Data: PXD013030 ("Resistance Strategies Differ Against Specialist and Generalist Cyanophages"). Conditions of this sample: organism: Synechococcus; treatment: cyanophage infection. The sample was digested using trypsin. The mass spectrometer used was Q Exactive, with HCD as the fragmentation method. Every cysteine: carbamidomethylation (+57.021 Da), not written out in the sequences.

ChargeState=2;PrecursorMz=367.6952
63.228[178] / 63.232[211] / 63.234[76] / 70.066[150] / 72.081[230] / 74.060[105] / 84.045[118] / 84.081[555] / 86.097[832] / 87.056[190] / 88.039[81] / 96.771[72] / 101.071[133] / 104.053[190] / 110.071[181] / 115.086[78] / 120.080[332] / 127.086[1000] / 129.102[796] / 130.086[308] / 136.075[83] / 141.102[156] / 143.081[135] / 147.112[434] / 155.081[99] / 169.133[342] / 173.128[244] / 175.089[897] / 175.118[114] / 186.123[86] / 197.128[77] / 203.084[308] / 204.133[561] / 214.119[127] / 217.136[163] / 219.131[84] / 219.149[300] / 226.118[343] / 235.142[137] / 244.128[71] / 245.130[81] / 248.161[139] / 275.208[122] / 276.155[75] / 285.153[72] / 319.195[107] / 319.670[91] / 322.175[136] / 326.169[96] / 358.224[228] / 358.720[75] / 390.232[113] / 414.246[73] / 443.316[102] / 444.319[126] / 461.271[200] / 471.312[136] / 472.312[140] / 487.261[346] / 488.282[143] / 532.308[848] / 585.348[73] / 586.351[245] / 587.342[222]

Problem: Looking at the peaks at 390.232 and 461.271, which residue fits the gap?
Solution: The residue matching the gap of 71.039 is alanine (A), residue mass 71.037.

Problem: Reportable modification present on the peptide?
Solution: No reportable modification.

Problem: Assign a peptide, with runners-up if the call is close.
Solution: AMAAAATK (prob. 99%)

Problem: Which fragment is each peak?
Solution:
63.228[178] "none" / 63.232[211] "none" / 63.234[76] "none" / 70.066[150] "none" / 72.081[230] "none" / 74.060[105] "immonium T" / 84.045[118] "none" / 84.081[555] "immonium K-17" / 86.097[832] "none" / 87.056[190] "none" / 88.039[81] "none" / 96.771[72] "none" / 101.071[133] "none" / 104.053[190] "immonium M" / 110.071[181] "none" / 115.086[78] "none" / 120.080[332] "none" / 127.086[1000] "none" / 129.102[796] "y1-18" / 130.086[308] "y1-17" / 136.075[83] "none" / 141.102[156] "none" / 143.081[135] "none" / 147.112[434] "y1" / 155.081[99] "none" / 169.133[342] "none" / 173.128[244] "none" / 175.089[897] "a2" / 175.118[114] "none" / 186.123[86] "none" / 197.128[77] "none" / 203.084[308] "b2" / 204.133[561] "none" / 214.119[127] "int. AAA" / 217.136[163] "none" / 219.131[84] "none" / 219.149[300] "none" / 226.118[343] "int. AAT-18" / 235.142[137] "none" / 244.128[71] "int. AAT" / 245.130[81] "none" / 248.161[139] "y2" / 275.208[122] "none" / 276.155[75] "none" / 285.153[72] "int. AAAA" / 319.195[107] "y3" / 319.670[91] "none" / 322.175[136] "none" / 326.169[96] "none" / 358.224[228] "none" / 358.720[75] "none" / 390.232[113] "y4" / 414.246[73] "none" / 443.316[102] "none" / 444.319[126] "none" / 461.271[200] "y5" / 471.312[136] "none" / 472.312[140] "none" / 487.261[346] "none" / 488.282[143] "none" / 532.308[848] "y6" / 585.348[73] "none" / 586.351[245] "none" / 587.342[222] "none"

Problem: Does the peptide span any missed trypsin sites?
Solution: Zero missed sites.

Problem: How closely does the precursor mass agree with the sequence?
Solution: Expected m/z 367.6969; deviation -4.6 ppm.